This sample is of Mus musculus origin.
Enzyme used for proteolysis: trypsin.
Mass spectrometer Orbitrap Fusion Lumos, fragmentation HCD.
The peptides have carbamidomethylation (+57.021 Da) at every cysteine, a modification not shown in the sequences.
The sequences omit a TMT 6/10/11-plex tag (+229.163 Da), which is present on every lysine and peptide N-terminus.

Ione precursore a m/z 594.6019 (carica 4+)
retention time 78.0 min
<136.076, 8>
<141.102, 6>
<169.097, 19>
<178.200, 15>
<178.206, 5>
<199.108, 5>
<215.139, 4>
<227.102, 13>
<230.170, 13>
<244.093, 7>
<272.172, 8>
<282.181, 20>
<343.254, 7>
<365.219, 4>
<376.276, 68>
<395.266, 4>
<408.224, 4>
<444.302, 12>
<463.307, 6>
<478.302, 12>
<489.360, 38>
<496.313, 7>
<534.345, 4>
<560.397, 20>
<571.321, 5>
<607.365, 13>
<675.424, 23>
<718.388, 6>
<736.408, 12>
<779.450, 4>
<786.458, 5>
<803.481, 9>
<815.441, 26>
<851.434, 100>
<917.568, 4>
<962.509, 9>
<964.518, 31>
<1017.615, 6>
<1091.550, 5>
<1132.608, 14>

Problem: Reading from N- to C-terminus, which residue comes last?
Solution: K = lysine.

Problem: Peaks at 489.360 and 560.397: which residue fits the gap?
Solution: Difference 71.037, in line with alanine (A) (residue mass 71.037).

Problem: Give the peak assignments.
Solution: 376.276 y1, 489.360 y2, 560.397 y3, 675.424 y4, 803.481 y5, 1017.615 y7, 343.254 b1, 444.302 b2, 607.365 b3, 736.408 b4, 851.434 b5, 964.518 b6, 1132.608 b8, 786.458 y5-NH3, 141.102 internal-PA-CO, 169.097 internal-PA, 215.139 internal-IT, 244.093 internal-QD, 282.181 internal-LPA, 395.266 internal-LPAI, 496.313 internal-PAIIT, 136.076 immonium Y, 230.170 tag ion

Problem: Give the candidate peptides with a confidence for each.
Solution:
#1 ITYEDLPAIITIQDAIK (prob. 0.99)

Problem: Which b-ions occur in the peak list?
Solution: b1, b2, b3, b4, b5, b6 and b8.

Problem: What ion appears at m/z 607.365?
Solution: It is b3 at m/z 607.365: the first 3 residues (ITY), charge 1+.